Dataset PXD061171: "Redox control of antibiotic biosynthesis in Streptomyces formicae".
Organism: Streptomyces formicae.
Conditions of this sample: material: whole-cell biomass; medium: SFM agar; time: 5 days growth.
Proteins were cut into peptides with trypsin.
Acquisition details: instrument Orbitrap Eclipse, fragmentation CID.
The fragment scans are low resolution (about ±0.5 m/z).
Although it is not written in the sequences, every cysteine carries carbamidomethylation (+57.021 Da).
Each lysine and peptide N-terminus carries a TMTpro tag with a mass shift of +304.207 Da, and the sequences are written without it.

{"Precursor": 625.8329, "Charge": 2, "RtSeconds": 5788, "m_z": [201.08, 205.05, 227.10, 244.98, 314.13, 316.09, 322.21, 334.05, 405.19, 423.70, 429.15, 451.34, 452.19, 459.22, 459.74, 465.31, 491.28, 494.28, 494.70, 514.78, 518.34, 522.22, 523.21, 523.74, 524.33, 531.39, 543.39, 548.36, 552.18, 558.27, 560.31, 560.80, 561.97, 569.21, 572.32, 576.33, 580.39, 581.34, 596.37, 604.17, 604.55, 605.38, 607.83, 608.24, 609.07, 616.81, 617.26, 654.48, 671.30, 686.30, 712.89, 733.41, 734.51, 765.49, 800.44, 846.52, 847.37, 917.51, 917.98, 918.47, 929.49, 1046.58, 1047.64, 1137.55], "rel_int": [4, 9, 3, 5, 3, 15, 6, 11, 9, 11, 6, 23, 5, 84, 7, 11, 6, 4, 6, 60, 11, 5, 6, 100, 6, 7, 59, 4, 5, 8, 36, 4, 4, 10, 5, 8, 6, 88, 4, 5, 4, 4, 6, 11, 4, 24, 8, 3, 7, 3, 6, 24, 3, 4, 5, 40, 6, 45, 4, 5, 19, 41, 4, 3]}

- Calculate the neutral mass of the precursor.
  That works out to 1249.651 Da: (m/z − 1.00728) × 2.

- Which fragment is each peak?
  205.05 -> y2 | 316.09 -> y3-18 | 334.05 -> y3 | 405.19 -> y4 | 491.28 -> b1 | 518.34 -> y5 | 576.33 -> a2 | 616.81 -> precursor-18^2 | 733.41 -> b3 | 734.51 -> b3 isotope | 846.52 -> b4 | 847.37 -> b4 isotope | 917.51 -> b5 | 1046.58 -> b6 | 1047.64 -> b6 isotope

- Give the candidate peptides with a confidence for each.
  WLELAEDA (99%)

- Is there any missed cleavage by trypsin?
  It has none.

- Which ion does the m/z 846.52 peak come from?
  It is b4 at m/z 846.52: the first 4 residues (WLEL), charge 1+.

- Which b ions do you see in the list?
  b1, b3, b4, b5 and b6.

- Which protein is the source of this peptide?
  ABC-F family ATP-binding cassette domain-containing protein (J4032_32885, A0ABY3WYK7), residues 596 to 603; it is shared, with other genes numbering 1.